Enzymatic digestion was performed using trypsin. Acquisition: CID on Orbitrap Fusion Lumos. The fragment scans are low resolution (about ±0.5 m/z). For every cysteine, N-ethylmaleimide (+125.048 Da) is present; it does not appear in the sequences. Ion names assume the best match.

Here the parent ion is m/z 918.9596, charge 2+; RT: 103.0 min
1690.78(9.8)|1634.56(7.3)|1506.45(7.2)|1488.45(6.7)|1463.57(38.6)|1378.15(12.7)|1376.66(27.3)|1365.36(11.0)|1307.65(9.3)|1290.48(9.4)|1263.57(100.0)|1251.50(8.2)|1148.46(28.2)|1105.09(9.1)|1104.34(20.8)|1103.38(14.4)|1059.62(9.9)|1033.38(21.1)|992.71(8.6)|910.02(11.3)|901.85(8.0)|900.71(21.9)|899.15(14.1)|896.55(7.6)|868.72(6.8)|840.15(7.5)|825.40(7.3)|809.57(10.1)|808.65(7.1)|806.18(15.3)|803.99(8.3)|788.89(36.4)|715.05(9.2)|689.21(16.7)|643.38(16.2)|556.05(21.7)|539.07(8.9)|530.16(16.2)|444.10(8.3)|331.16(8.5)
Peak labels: y3+ (331.16); y5+ (530.16); y6+ (643.38); y7+ (806.18); y9+ (1033.38); y10+ (1148.46); y11+ (1263.57); y12+ (1376.66); y13+ (1463.57); y15++ (825.40); b7+ (689.21); b8+ (803.99); b12+ (1307.65); b14+ (1506.45); b16+ (1690.78); b5-NH3+ (444.10); b6-H2O+ (556.05); b9-H2O+ (899.15); b12-NH3+ (1290.48); b14-H2O+ (1488.45); p-H2O++ (910.02)
Best candidate: MGNASIDDINYLAQAIK, probability 99%
PTMs: none
Calculated mass: 1835.9087 Da
Precursor error: -2.2 ppm
Share of listed intensity explained: 64%
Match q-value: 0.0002
Neutral mass: 1835.905 Da
Order taken from the database: M1-G2, N3-A4, I9-N10, A13-Q14, A15-I16